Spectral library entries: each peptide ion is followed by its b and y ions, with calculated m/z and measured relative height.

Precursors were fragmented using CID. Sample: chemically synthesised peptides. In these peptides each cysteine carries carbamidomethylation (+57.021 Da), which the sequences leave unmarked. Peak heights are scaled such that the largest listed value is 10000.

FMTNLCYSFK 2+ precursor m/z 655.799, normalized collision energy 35
m=279.116 i=1600 b2+; m=294.181 i=500 y2+; m=380.164 i=800 b3+; m=381.213 i=1700 y3+
m=494.207 i=300 b4+; m=516.745 i=1400 y8++; m=544.277 i=1300 y4+; m=582.265 i=300 y9++
m=607.291 i=1300 b5+; m=704.307 i=4700 y5+; m=767.321 i=400 b6+; m=817.391 i=1500 y6+
m=930.385 i=500 b7+; m=931.434 i=2600 y7+; m=1017.417 i=300 b8+; m=1032.482 i=10000 y8+
m=1163.522 i=300 y9+; m=1164.485 i=400 b9+

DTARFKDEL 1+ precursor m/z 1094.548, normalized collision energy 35
m=444.220 i=400 b4+; m=591.289 i=200 b5+; m=651.335 i=200 y5+; m=719.383 i=2800 b6+
m=807.436 i=100 y6+; m=834.410 i=10000 b7+; m=878.473 i=300 y7+; m=963.453 i=1700 b8+
m=979.521 i=7402 y8+

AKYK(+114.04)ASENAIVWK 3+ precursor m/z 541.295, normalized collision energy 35
m=200.139 i=2000 b2+; m=216.634 i=600 y3++; m=273.176 i=200 y4++; m=303.174 i=1100 b4++
m=308.694 i=100 y5++; m=333.192 i=6602 y2+; m=338.692 i=1100 b5++; m=363.203 i=800 b3+
m=365.716 i=1400 y6++; m=382.208 i=1801 b6++; m=430.237 i=600 y7++; m=432.261 i=10000 y3+
m=446.730 i=3799 b7++; m=473.753 i=1400 y8++; m=503.751 i=8398 b8++; m=509.272 i=1801 y9++
m=545.345 i=1801 y4+; m=595.812 i=6099 b10++; m=605.341 i=2500 b4+; m=616.382 i=5200 y5+
m=630.341 i=1300 y10++; m=645.346 i=2700 b11++; m=676.378 i=3799 b5+; m=711.872 i=6802 y11++
m=730.425 i=9102 y6+; m=738.386 i=1400 b12++; m=763.410 i=1300 b6+; m=775.920 i=200 y12++
m=859.467 i=2000 y7+; m=892.452 i=1300 b7+; m=946.499 i=1200 y8+; m=1006.495 i=100 b8+
m=1017.536 i=1100 y9+; m=1077.532 i=200 b9+

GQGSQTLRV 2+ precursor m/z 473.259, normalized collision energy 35
m=186.087 i=2759 b2+; m=243.109 i=517 b3+; m=274.187 i=3447 y2+; m=330.141 i=517 b4+
m=380.719 i=345 y7++; m=387.271 i=1379 y3+; m=414.720 i=5518 b8++; m=444.749 i=172 y8++
m=458.199 i=517 b5+; m=488.319 i=2585 y4+; m=559.247 i=172 b6+; m=616.378 i=1724 y5+
m=672.331 i=862 b7+; m=703.410 i=1379 y6+; m=760.431 i=10000 y7+; m=828.432 i=345 b8+

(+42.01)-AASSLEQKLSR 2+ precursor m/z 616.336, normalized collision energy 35
m=175.119 i=200 y1+; m=185.092 i=900 b2+; m=262.151 i=2800 y2+; m=272.124 i=900 b3+
m=316.198 i=100 y5++; m=359.156 i=800 b4+; m=375.235 i=3501 y3+; m=380.719 i=300 y6++
m=437.261 i=1300 y7++; m=472.240 i=1300 b5+; m=480.777 i=3501 y8++; m=503.330 i=3401 y4+
m=524.293 i=9102 y9++; m=559.812 i=8398 y10++; m=601.283 i=1400 b6+; m=631.389 i=6499 y5+
m=760.431 i=10000 y6+; m=857.436 i=400 b8+; m=873.515 i=4299 y7+; m=960.547 i=3999 y8+
m=970.520 i=2100 b9+; m=1047.579 i=1899 y9+; m=1057.552 i=600 b10+; m=1118.616 i=300 y10+

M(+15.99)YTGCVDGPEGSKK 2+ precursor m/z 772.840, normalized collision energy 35
m=311.106 i=755 b2+; m=412.154 i=566 b3+; m=419.261 i=944 y4+; m=538.756 i=189 y10++
m=567.266 i=378 y11++; m=617.790 i=2075 y12++; m=629.206 i=378 b5+; m=645.357 i=566 y6+
m=699.787 i=378 b13++; m=702.378 i=10000 y7+; m=728.274 i=755 b6+; m=817.405 i=2452 y8+
m=843.301 i=4529 b7+; m=916.473 i=1321 y9+; m=1076.504 i=566 y10+; m=1126.418 i=378 b10+
m=1133.526 i=2642 y11+; m=1234.573 i=1887 y12+; m=1398.566 i=378 b13+

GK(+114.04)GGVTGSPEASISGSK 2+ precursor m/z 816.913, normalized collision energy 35
m=291.166 i=400 y3+; m=300.167 i=1400 b2+; m=357.188 i=700 b3+; m=378.198 i=1500 y4+
m=414.210 i=400 b4+; m=428.220 i=100 b9++; m=438.227 i=200 y9++; m=491.282 i=600 y5+
m=492.741 i=100 b10++; m=510.254 i=100 y11++; m=513.278 i=3501 b5+; m=560.778 i=200 y12++
m=578.314 i=1600 y6+; m=614.326 i=2900 b6+; m=649.352 i=1801 y7+; m=671.347 i=1400 b7+
m=671.833 i=300 b14++; m=743.860 i=300 b16++; m=758.379 i=4600 b8+; m=778.394 i=300 y8+
m=788.402 i=1000 y16++; m=855.432 i=100 b9+; m=875.447 i=7500 y9+; m=962.479 i=2300 y10+
m=984.474 i=900 b10+; m=1019.500 i=7100 y11+; m=1055.512 i=900 b11+; m=1120.548 i=10000 y12+
m=1142.544 i=600 b12+; m=1219.616 i=1100 y13+; m=1255.628 i=1300 b13+; m=1276.638 i=1700 y14+
m=1333.659 i=6099 y15+; m=1342.660 i=600 b14+; m=1399.681 i=200 b15+; m=1486.713 i=300 b16+

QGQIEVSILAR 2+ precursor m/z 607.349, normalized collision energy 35
m=175.119 i=200 y1+; m=186.087 i=300 b2+; m=246.156 i=1100 y2+; m=280.182 i=400 y5++
m=314.146 i=1899 b3+; m=329.716 i=900 y6++; m=359.240 i=3301 y3+; m=394.237 i=400 y7++
m=427.230 i=3101 b4+; m=450.779 i=1200 y8++; m=472.324 i=2500 y4+; m=514.809 i=2900 y9++
m=543.319 i=2500 y10++; m=556.273 i=2700 b5+; m=559.356 i=9502 y5+; m=655.341 i=800 b6+
m=658.425 i=7100 y6+; m=742.373 i=3799 b7+; m=787.467 i=10000 y7+; m=855.457 i=800 b8+
m=900.551 i=3201 y8+; m=968.541 i=1500 b9+; m=1028.610 i=900 y9+; m=1039.578 i=200 b10+
m=1085.631 i=200 y10+

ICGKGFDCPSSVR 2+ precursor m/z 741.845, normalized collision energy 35
m=274.187 i=1000 y2+; m=331.143 i=300 b3+; m=361.219 i=300 y3+; m=448.251 i=200 y4+
m=459.238 i=700 b4+; m=512.729 i=200 y9++; m=516.260 i=500 b5+; m=545.304 i=2100 y5+
m=561.739 i=100 b10++; m=576.777 i=1200 y10++; m=605.288 i=3301 y11++; m=654.789 i=200 b12++
m=663.328 i=800 b6+; m=685.303 i=3601 y12++; m=705.335 i=10000 y6+; m=778.355 i=5298 b7+
m=820.362 i=1899 y7+; m=938.386 i=900 b8+; m=967.430 i=1700 y8+; m=1024.452 i=9702 y9+
m=1035.439 i=200 b9+; m=1152.547 i=400 y10+; m=1209.503 i=2700 b11+; m=1308.571 i=600 b12+

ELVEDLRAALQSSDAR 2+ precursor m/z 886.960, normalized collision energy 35
m=448.215 i=123 y4+; m=535.247 i=370 y5+; m=537.786 i=123 y10++; m=586.272 i=247 b5+
m=594.328 i=10000 y11++; m=651.842 i=1605 y12++; m=663.306 i=370 y6+; m=699.356 i=123 b6+
m=706.873 i=123 b13++; m=716.363 i=370 y13++; m=764.386 i=247 b14++; m=765.897 i=370 y14++
m=776.390 i=741 y7+; m=822.439 i=2593 y15++; m=847.427 i=864 y8+; m=855.457 i=1975 b7+
m=918.464 i=1605 y9+; m=926.494 i=370 b8+; m=997.531 i=370 b9+; m=1110.615 i=494 b10+
m=1187.649 i=370 y11+; m=1238.674 i=494 b11+; m=1325.706 i=247 b12+; m=1412.738 i=247 b13+
m=1527.765 i=8643 b14+; m=1598.802 i=370 b15+

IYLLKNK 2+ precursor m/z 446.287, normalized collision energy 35
m=261.156 i=600 y2+; m=277.155 i=3601 b2+; m=308.213 i=500 y5++; m=389.251 i=2600 y3+
m=390.239 i=1400 b3+; m=502.335 i=2600 y4+; m=503.323 i=700 b4+; m=615.419 i=10000 y5+
m=745.461 i=300 b6+; m=778.482 i=1500 y6+